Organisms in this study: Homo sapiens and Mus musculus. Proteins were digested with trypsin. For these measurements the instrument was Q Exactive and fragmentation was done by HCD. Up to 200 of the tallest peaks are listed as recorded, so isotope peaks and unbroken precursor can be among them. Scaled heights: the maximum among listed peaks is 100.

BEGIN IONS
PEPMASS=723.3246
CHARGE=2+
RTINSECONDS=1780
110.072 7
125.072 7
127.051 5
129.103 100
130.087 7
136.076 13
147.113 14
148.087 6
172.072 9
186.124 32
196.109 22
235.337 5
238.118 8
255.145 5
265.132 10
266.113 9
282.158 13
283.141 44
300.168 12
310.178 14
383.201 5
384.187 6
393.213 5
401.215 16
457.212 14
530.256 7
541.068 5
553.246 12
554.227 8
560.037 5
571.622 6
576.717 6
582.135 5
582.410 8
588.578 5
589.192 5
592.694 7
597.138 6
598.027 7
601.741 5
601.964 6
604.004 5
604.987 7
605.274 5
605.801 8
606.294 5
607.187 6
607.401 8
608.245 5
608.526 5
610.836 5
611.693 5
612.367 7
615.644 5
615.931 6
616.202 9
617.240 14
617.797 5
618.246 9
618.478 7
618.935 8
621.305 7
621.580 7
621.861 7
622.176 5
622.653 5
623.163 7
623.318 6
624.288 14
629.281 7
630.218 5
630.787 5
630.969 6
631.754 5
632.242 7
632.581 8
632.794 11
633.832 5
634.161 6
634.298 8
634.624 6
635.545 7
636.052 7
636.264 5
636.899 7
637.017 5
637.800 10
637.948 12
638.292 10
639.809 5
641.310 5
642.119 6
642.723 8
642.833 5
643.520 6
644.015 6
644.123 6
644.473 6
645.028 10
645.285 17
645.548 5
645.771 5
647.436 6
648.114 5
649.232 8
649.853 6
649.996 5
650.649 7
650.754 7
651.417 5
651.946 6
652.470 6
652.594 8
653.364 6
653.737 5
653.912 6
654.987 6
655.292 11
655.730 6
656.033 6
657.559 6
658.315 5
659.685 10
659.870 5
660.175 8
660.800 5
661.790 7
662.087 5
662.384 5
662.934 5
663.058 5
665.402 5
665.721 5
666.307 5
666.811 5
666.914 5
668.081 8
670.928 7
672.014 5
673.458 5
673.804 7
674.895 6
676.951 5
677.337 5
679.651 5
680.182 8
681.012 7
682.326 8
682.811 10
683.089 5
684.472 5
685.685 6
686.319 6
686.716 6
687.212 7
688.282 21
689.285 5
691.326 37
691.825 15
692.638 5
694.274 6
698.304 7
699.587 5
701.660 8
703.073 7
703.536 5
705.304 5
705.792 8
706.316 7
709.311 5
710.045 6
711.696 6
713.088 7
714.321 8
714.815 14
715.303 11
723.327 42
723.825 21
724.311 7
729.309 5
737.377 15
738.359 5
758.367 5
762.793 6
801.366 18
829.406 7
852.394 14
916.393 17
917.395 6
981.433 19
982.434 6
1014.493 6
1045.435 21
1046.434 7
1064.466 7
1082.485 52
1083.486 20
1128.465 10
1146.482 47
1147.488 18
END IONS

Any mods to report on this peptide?
Yes, this peptide carries carbamidomethylation on C9 and oxidation on M10.

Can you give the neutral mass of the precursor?
The expression (m/z − 1.00728) × 2 evaluates to 1444.635 Da.

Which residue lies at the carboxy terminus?
It is lysine (K).

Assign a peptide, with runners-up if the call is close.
{"NGKTEDLAC(+57.02)M(+15.99)YK": "99%"}

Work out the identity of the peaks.
147.113 (y1) | 310.178 (y2) | 457.212 (y3) | 617.240 (y4) | 688.282 (y5) | 801.366 (y6) | 916.393 (y7) | 1045.435 (y8) | 1146.482 (y9) | 666.307 (y11(2+)) | 172.072 (b2) | 300.168 (b3) | 401.215 (b4) | 530.256 (b5) | 645.285 (b6) | 758.367 (b7) | 829.406 (b8) | 129.103 (y1-H2O) | 130.087 (y1-NH3) | 393.213 (y3-CH4SO) | 553.246 (y4-CH4SO) | 852.394 (y7-CH4SO) | 981.433 (y8-CH4SO) | 1082.485 (y9-CH4SO) | 1128.465 (y9-H2O) | 629.281 (y10-NH3(2+)) | 282.158 (b3-H2O) | 283.141 (b3-NH3) | 383.201 (b4-H2O) | 384.187 (b4-NH3) | 691.326 (precursor-CH4SO(2+)) | 714.321 (precursor-H2O(2+)) | 714.815 (precursor-NH3(2+)) | 723.327 (precursor(2+)) | 136.076 (Imm-Y) | 618.246 (y4+i) | 666.811 (y11(2+)+i) | 689.285 (y5+i) | 691.825 (precursor-CH4SO(2+)+i) | 723.825 (precursor(2+)+i) | 917.395 (y7+i) | 982.434 (y8-CH4SO+i) | 1046.434 (y8+i) | 1083.486 (y9-CH4SO+i) | 1147.488 (y9+i)

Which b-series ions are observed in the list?
b2, b3, b4, b5, b6, b7 and b8.

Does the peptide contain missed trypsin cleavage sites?
1 altogether: after K3.

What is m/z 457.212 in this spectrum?
That's y3 at m/z 457.212, in other words the last 3 residues (MYK), charge 1+.